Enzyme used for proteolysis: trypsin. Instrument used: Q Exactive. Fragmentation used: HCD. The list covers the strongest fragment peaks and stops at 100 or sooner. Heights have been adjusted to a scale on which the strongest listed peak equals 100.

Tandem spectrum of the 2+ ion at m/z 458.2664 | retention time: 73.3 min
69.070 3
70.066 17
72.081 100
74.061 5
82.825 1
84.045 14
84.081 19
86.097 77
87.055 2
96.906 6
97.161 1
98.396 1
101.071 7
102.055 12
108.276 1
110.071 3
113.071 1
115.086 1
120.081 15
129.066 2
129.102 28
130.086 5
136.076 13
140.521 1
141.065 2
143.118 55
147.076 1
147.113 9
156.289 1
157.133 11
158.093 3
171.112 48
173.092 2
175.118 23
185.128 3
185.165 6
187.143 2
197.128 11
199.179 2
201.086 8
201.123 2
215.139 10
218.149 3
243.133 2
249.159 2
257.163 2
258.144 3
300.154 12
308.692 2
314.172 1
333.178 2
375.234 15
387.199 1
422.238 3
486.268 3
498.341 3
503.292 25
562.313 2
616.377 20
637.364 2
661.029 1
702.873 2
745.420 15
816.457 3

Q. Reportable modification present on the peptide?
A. None to report.

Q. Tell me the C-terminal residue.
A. R = arginine.

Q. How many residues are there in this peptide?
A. 8 residues.

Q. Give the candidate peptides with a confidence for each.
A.
  VAEIQSLR, very strong

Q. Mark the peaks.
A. 175.12 is y1 | 375.23 is y3 | 503.29 is y4 | 616.38 is y5 | 308.69 is y5^2 | 745.42 is y6 | 816.46 is y7 | 171.11 is b2 | 300.15 is b3 | 158.09 is y1-NH3 | 486.27 is y4-NH3 | 143.12 is a2 | 173.09 is internal AE-CO | 201.09 is internal AE | 201.12 is internal SL | 215.14 is internal EI-CO | 243.13 is internal EI | 314.17 is internal AEI | 72.08 is imm V | 84.05 is imm E-H2O | 86.10 is imm L/I | 101.07 is imm Q | 102.06 is imm E

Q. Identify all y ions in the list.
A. y1, y3, y4, y5, y6 and y7.

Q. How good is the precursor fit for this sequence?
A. The error is -0.3 ppm relative to the theoretical m/z of 458.2665.